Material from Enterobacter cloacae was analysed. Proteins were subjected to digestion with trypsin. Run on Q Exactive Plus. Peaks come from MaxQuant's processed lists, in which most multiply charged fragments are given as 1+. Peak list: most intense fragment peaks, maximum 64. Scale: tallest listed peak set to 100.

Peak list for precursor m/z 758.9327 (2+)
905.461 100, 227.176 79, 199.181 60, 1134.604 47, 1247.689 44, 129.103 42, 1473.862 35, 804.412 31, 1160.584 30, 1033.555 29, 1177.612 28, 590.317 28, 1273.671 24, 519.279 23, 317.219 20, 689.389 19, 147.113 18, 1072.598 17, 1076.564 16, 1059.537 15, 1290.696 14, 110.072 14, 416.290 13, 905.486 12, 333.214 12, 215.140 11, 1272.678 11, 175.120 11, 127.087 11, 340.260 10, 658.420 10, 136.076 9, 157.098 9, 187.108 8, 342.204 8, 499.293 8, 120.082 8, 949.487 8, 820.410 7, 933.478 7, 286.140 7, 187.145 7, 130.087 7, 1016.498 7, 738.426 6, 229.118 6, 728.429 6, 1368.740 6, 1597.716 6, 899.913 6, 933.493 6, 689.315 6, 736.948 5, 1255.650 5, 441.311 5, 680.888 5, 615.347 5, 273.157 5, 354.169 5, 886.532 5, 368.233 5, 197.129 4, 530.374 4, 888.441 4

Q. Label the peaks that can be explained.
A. 147.113 is y1; 333.214 is y3; 519.279 is y5; 590.317 is y6; 689.389 is y7; 804.412 is y8; 905.461 is y9; 1076.564 is y10; 1177.612 is y11; 1290.696 is y12; 227.176 is b2; 340.260 is b3; 441.311 is b4; 129.103 is y1-H2O; 130.087 is y1-NH3; 888.441 is y9-NH3; 1059.537 is y10-NH3; 1160.584 is y11-NH3; 1272.678 is y12-H2O; 1273.671 is y12-NH3; 199.181 is a2; 187.108 is int SV; 187.145 is int LT-CO; 197.129 is int LT-H2O; 215.140 is int LT; 273.157 is int TK[+43.0058]; 286.140 is int DVA

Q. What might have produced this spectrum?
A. ILLTK[+43.0058]TDVAGESVK
Certainty: 0.90
Not ruled out: n/a

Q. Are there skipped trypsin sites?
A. Missed sites: 0.

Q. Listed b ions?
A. b2, b3 and b4.

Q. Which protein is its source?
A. GTPase (yjiA, A0A7H8U9A2), residues 155 to 168.